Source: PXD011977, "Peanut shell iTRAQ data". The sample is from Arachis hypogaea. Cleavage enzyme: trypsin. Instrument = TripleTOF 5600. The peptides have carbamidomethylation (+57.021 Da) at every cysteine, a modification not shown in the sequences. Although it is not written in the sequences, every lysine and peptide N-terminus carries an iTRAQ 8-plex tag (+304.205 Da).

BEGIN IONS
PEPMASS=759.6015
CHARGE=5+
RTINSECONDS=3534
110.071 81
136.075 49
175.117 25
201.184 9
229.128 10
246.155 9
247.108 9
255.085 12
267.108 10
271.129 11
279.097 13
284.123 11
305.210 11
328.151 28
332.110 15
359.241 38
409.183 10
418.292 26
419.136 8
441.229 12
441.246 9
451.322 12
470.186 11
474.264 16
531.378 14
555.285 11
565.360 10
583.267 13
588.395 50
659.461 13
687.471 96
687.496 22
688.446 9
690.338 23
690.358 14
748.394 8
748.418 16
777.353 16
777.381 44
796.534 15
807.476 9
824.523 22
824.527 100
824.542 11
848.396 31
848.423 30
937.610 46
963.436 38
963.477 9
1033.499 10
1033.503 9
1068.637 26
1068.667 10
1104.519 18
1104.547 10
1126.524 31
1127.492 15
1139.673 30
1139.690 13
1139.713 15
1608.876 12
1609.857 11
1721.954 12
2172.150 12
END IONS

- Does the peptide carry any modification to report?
  Yes, it bears deamidation on N10.

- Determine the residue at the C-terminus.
  It is arginine (R).

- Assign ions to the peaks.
  110.07	imm. H
136.08	imm. Y
175.12	y(1)
229.13	y(2)-NH3
246.16	y(2)
267.11	internal-HE
279.10	internal-YD
284.12	internal-APN[Deamidated]
305.21	intact tag
332.11	internal-SED
359.24	y(3)
409.18	internal-HEAA
418.29	b(1)
470.19	internal-PN[Deamidated]AGE
474.26	y(4)
531.38	b(2)
583.27	internal-PN[Deamidated]AGEL
588.40	b(3)
687.47	b(4)
690.34	y(6)
748.42	b(19)+++
777.38	y(7)
796.53	a(5)
824.53	b(5)
848.42	y(8)
937.61	b(6)
963.44	y(9)
1068.67	b(7)
1139.69	b(8)
1608.88	b(13)
1721.95	b(14)
2172.15	b(18)

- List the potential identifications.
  {"ILGVHIMAPN[Deamidated]AGELIHEAAIALQYDASSEDIAR": "very likely, 85%", "something unlisted": "long shot, 15%"}

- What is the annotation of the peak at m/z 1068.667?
  At m/z 1068.667 the ion is b(7), which denotes the first 7 residues (ILGVHIM), charge 1+.

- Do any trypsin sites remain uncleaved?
  None.

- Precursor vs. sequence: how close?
  That is an error of +1.3 ppm, since the calculated m/z is 759.6005.